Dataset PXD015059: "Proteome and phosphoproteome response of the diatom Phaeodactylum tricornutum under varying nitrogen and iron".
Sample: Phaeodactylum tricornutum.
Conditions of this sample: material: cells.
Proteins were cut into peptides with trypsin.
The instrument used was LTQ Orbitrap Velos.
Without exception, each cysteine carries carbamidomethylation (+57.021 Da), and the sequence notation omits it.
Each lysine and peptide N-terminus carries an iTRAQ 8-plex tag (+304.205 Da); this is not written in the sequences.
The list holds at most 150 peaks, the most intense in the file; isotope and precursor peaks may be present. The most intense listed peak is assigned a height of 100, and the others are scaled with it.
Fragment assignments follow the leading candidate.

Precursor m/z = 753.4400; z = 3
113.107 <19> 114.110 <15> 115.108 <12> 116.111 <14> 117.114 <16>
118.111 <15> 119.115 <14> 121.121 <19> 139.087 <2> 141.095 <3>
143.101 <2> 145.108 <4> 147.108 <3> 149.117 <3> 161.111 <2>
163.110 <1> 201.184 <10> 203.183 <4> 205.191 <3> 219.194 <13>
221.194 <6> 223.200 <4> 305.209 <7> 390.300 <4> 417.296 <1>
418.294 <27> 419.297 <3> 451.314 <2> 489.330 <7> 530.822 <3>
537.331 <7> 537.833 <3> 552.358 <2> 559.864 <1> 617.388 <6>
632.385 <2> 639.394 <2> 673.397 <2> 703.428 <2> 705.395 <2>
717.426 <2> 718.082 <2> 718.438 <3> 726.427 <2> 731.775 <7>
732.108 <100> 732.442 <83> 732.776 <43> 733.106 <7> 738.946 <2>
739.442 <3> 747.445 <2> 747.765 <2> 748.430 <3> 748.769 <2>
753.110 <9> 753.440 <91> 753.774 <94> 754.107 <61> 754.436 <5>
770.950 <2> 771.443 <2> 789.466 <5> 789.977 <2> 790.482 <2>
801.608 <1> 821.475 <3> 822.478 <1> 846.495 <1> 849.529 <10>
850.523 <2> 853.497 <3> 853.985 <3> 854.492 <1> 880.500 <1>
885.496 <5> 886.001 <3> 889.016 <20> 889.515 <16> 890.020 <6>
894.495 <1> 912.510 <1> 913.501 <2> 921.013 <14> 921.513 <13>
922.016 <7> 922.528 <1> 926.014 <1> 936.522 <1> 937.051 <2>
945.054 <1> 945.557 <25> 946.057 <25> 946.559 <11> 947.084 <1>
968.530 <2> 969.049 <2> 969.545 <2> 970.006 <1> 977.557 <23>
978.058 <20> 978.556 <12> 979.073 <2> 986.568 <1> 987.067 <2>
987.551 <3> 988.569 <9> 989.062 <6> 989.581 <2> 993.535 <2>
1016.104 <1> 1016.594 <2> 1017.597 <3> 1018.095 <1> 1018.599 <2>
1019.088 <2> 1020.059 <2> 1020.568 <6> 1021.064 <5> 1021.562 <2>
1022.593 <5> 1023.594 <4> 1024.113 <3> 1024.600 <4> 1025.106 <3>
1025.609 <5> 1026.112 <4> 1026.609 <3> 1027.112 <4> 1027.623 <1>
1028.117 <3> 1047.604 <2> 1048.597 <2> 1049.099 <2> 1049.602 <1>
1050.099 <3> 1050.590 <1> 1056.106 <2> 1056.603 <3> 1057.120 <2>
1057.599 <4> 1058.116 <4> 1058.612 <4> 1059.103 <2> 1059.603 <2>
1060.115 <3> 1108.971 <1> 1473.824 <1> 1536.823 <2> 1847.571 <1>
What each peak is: 451.314 [y1] | 552.358 [y2] | 639.394 [y3] | 849.529 [y5] | 559.864 [y7^2] | 770.950 [y11^2] | 821.475 [y12^2] | 885.496 [y13^2] | 921.013 [y14^2] | 418.294 [b1] | 489.330 [b2] | 617.388 [b3] | 718.438 [b4] | 789.466 [b5] | 846.495 [b6] | 993.535 [b7] | 705.395 [b10^2] | 853.985 [b13^2] | 726.427 [y10-H2O^2] | 738.946 [y11-CH4SO^2] | 853.497 [y13-CH4SO^2] | 889.016 [y14-CH4SO^2] | 912.510 [y14-NH3^2] | 390.300 [a1] | 732.108 [precursor-CH4SO^3] | 747.445 [precursor-H2O^3] | 747.765 [precursor-NH3^3] | 753.440 [precursor^3] | 305.209 [tag ion] | 113.107 [reporter ion] | 114.110 [reporter ion] | 115.108 [reporter ion] | 116.111 [reporter ion] | 117.114 [reporter ion] | 118.111 [reporter ion] | 119.115 [reporter ion] | 121.121 [reporter ion] | 419.297 [b1 13C] | 732.442 [precursor-CH4SO^3 13C] | 732.776 [precursor-CH4SO^3 13C2] | 733.106 [precursor-CH4SO^3 13C3] | 739.442 [y11-CH4SO^2 13C] | 753.774 [precursor^3 13C] | 754.107 [precursor^3 13C2] | 754.436 [precursor^3 13C3] | 854.492 [b13^2 13C] | 886.001 [y13^2 13C] | 889.515 [y14-CH4SO^2 13C] | 890.020 [y14-CH4SO^2 13C2] | 921.513 [y14^2 13C] | 922.016 [y14^2 13C2]
First choice: IAQTAGM[Oxidation]FIRPLSTK
Reliability: very high, 99%
Mods: oxidation on M7
Precursor mass error: -4.3 ppm
Bond coverage: 12 of 14
Organism: Phaeodactylum tricornutum
Measured neutral mass: 2257.298 Da